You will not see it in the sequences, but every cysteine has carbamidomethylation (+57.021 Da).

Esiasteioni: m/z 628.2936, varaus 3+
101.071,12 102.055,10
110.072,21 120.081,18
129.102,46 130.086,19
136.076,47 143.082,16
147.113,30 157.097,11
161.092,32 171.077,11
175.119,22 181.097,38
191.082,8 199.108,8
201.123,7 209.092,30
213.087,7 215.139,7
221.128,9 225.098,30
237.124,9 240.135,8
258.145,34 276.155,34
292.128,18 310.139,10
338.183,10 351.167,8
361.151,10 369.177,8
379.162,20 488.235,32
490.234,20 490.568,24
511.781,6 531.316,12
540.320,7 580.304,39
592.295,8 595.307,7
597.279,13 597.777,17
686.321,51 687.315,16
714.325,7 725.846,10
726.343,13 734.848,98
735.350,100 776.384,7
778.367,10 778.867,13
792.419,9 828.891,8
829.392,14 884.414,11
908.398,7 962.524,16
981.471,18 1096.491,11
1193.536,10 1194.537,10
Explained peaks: 102.06 -> a1+, 120.08 -> imm F, 129.10 -> y1-H2O+, 130.09 -> y1-NH3+, 147.11 -> y1+, 199.11 -> a2+, 209.09 -> b2-H2O+, 258.15 -> y2-H2O+, 276.16 -> y2+, 310.14 -> b3-H2O+, 488.24 -> y4+, 686.32 -> y11++, 714.33 -> y6+, 725.85 -> y12-H2O++, 726.34 -> y12-H2O++ isotope, 734.85 -> y12++, 735.35 -> y12++ isotope, 778.37 -> y13++, 778.87 -> y13++ isotope, 828.89 -> y14++, 829.39 -> y14++ isotope
Top hit: EPTSPPFRPCPEPDEK (0.99)
Modifications: only the fixed ones; Calculated monoisotopic mass: 1881.8567 Da; Matched intensity: 48%; Bond coverage: 8 of 15; From protein: Semaphorin-4C (SEMA4C, Q9C0C4); Position in protein: 714-729; Organism: Homo sapiens

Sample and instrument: Sample species: Homo sapiens. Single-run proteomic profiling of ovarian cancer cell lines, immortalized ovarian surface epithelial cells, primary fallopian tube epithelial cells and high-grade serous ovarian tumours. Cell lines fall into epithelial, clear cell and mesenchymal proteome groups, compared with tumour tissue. The sample: material: cell line; strain: A2780. Protease: trypsin. Fragment ions were generated by HCD.